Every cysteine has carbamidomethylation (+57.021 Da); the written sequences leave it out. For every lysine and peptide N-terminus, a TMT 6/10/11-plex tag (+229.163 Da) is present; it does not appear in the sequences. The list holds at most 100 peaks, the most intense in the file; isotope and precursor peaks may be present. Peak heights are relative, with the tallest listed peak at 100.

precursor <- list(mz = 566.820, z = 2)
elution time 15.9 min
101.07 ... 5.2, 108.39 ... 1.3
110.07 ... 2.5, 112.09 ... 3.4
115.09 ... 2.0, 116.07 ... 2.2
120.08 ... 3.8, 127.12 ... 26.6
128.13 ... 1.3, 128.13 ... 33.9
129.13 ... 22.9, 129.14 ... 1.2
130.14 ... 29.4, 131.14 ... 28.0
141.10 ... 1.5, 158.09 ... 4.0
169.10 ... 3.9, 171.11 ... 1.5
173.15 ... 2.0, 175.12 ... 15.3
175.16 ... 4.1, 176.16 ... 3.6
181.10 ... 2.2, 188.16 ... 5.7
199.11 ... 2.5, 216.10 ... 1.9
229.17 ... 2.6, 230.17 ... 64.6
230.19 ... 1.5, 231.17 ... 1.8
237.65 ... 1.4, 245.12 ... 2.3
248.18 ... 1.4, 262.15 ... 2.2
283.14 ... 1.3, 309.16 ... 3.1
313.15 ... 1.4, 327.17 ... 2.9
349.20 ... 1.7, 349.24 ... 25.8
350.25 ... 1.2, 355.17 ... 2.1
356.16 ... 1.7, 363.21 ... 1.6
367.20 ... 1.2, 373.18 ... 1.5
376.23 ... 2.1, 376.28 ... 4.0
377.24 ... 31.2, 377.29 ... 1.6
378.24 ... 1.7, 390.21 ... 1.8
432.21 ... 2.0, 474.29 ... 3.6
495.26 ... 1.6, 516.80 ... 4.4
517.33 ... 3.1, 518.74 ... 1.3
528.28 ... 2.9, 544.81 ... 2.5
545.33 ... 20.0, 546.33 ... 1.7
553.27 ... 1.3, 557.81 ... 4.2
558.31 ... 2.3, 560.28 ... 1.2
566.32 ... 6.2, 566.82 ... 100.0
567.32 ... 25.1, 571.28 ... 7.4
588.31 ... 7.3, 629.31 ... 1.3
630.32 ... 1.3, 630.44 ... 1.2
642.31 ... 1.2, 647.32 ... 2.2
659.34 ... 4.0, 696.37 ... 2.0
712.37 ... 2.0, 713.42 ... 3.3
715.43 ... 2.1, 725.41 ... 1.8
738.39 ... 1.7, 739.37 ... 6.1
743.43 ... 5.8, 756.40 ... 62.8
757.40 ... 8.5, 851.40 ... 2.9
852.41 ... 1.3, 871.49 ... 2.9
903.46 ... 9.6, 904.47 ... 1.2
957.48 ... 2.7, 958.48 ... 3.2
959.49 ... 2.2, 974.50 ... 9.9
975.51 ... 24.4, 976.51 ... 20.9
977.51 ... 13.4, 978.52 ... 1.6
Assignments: 101.07 imm Q | 112.09 imm R-NH3 | 120.08 imm F | 127.12 reporter ion | 128.13 reporter ion | 128.13 reporter ion | 129.13 reporter ion | 129.14 reporter ion | 130.14 reporter ion | 131.14 reporter ion | 141.10 int. PA-CO | 158.09 y1-NH3 | 169.10 int. PA | 171.11 int. PT-CO | 175.12 y1 | 181.10 int. PT-H2O | 199.11 int. PT | 216.10 int. QS | 230.17 tag ion | 231.17 tag ion 13C | 245.12 y2-NH3 | 262.15 y2 | 309.16 int. PTQ-H2O | 327.17 int. PTQ | 349.24 a1 | 350.25 a1 13C | 367.20 int. PAPT | 373.18 y3-NH3 | 377.24 b1 | 378.24 b1 13C | 390.21 y3 | 474.29 b2 | 495.26 int. PAPTQ | 517.33 a3 | 545.33 b3 | 546.33 b3 13C | 557.81 prec-H2O++ | 558.31 prec-H2O++ 13C | 566.82 prec++ | 567.32 prec++ 13C | 571.28 y5-NH3 | 588.31 y5 | 659.34 y6 | 715.43 a5 | 725.41 b5-H2O | 738.39 y7-H2O | 739.37 y7-NH3 | 743.43 b5 | 756.40 y7 | 757.40 y7 13C | 871.49 b6
Possible sequences:
- FPAPTQSR, probability 99%
Molecular formula: C48[13C]4H82N13[15N]O14 | Calculated monoisotopic mass: 1131.6239 Da | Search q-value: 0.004 | Organism: Gallus gallus | Order not fixed by the main ion series: P4-T5

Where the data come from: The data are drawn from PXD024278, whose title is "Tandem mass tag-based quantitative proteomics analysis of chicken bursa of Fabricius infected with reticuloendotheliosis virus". The sample is from Gallus gallus. The sample: strain: specific-pathogen-free chicken; material: bursa of Fabricius; fraction: 5. Digestion: trypsin. Tandem mass spectra were obtained on Q Exactive Plus by means of HCD fragmentation.